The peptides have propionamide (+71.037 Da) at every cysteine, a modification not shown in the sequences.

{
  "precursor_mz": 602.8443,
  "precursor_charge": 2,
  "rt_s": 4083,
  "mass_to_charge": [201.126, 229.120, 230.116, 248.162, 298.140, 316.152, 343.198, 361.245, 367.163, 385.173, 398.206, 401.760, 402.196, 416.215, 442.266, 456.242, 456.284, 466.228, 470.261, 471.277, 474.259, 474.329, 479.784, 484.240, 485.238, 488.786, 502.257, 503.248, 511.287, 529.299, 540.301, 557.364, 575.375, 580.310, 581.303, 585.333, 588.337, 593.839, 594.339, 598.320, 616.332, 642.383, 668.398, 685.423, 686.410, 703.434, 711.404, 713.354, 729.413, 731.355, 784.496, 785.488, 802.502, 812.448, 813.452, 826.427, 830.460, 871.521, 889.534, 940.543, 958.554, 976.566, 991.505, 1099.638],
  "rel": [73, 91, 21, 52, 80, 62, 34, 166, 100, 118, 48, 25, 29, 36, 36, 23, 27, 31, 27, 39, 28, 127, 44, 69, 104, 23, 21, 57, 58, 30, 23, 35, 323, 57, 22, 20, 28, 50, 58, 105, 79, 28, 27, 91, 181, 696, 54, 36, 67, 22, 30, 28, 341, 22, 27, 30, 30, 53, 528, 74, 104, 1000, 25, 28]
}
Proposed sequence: DLSSVQTLLTK
Reliability: 99%
Lower-ranked matches: none close
Modified residues: none
Mass error: +2.5 ppm
Share of listed intensity explained: 79%
Backbone bonds with an ion: 8 of 10
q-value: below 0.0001
Observed mass: 1203.674 Da
Stretches of unproven order: D1-L2, T10-K11
Peak labels: 201.126 a2 | 229.120 b2 | 248.162 y2 | 298.140 b3-H2O | 316.152 b3 | 343.198 internal-QTL | 361.245 y3 | 385.173 b4-H2O | 401.760 y7++ | 402.196 internal-SSVQ | 416.215 internal-SVQT | 442.266 internal-VQTL | 456.284 internal-QTLL | 474.259 a5 | 474.329 y4 | 479.784 y9-H2O++ | 484.240 b5-H2O | 488.786 y9++ | 502.257 b5 | 557.364 y5-H2O | 575.375 y5 | 593.839 p-H2O++ | 594.339 p-H2O++ M+1 | 685.423 y6-H2O | 686.410 y6-NH3 | 703.434 y6 | 713.354 b7-H2O | 731.355 b7 | 784.496 y7-H2O | 802.502 y7 | 826.427 b8-H2O | 871.521 y8-H2O | 889.534 y8 | 958.554 y9-H2O | 976.566 y9

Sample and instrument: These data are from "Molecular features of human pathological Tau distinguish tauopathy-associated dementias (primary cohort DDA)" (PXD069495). Source species: Homo sapiens. Recorded for this sample: material: cerebral cortex; clinical group: chronic traumatic encephalopathy; extract: sarkosyl-insoluble fraction. The proteins had been digested by trypsin. Note that the instrument was timsTOF Pro.